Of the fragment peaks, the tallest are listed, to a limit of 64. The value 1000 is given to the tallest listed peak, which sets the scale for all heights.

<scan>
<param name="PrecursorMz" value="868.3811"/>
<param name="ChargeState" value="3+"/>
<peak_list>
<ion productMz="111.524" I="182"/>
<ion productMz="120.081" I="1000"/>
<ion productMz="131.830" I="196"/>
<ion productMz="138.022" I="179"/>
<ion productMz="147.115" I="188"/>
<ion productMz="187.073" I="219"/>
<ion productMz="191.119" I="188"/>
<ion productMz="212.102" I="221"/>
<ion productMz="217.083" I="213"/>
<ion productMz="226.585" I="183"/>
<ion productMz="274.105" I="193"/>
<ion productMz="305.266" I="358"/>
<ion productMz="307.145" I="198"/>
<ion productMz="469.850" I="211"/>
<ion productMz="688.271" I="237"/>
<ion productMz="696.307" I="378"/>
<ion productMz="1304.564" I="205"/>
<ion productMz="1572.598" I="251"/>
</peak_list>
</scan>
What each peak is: 120.081: imm. F; 696.307: y5; 212.102: int(PN); 187.073: int(GE); 217.083: b2; 1304.564: y10; 307.145: y2; 274.105: b3; 147.115: y1
Likeliest peptide: TDGEVADPNSEIAFTMQTPEYC[+57.0215]K
Est. probability: 90%
Monoisotopic mass: 2602.1203 Da
Cleavages seen: 6 of 22
Protein's organism: Cupriavidus necator
Neutral mass: 2602.121 Da
Residues the ladder does not order: T1-D2, E4-A13, F14-T18, P19-Y21

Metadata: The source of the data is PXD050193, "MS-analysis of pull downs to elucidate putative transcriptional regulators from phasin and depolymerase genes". Organism of origin: Cupriavidus necator H16. Conditions of this sample: strain: Re2058/pCB113 (derived from H16); material: promoter pull-down eluate from crude protein extract; medium: mineral salts medium with canola oil and urea; treatment: promoter DNA pull-down. Proteins were cut into peptides with trypsin. These spectra were measured on Q Exactive HF. Note that fragments of known charge are reported as if singly charged.